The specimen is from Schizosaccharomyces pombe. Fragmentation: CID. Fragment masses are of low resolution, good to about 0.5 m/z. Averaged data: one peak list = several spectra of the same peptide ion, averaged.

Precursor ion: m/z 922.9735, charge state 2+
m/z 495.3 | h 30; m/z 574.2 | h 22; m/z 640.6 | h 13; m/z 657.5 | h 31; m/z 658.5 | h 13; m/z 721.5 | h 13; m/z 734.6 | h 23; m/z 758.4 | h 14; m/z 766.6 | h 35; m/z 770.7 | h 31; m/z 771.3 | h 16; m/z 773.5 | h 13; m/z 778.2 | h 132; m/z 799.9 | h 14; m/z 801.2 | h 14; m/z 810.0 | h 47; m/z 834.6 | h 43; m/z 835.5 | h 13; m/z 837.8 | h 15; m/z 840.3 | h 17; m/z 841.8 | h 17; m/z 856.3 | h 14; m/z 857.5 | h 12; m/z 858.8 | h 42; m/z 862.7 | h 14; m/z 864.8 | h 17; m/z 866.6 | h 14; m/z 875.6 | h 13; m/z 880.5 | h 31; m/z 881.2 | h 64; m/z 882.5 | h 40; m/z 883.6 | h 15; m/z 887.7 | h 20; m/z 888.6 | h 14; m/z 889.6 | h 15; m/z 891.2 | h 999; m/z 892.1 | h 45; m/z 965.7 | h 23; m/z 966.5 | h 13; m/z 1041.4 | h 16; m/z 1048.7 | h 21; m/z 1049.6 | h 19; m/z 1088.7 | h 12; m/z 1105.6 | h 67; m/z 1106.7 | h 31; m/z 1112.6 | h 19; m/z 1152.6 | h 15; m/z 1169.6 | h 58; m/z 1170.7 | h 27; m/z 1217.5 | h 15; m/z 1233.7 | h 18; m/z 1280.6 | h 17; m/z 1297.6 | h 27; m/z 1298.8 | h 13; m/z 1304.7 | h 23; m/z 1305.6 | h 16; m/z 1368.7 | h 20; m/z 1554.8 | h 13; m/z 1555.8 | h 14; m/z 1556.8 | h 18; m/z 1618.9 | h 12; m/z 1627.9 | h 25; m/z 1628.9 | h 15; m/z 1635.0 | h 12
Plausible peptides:
1) IISYAQGFMLM(ox)REAAK (95%)
Modified residues: oxidation on M11
Intensity explained: 14%
Bonds covered: 8 of 15
Order not fixed by the main ion series: Y4-A5, G7-F8, L10-M11, R12-A14, A15-K16
Peak identities: 574.2 is y5, 766.6 is y13^2+, 810.0 is y14^2+, 834.6 is y7, 835.5 is y7 iso1, 880.5 is b8, 965.7 is y8, 1169.6 is y10, 1170.7 is y10 iso1, 1297.6 is y11, 1627.9 is b14, 1628.9 is b14 iso1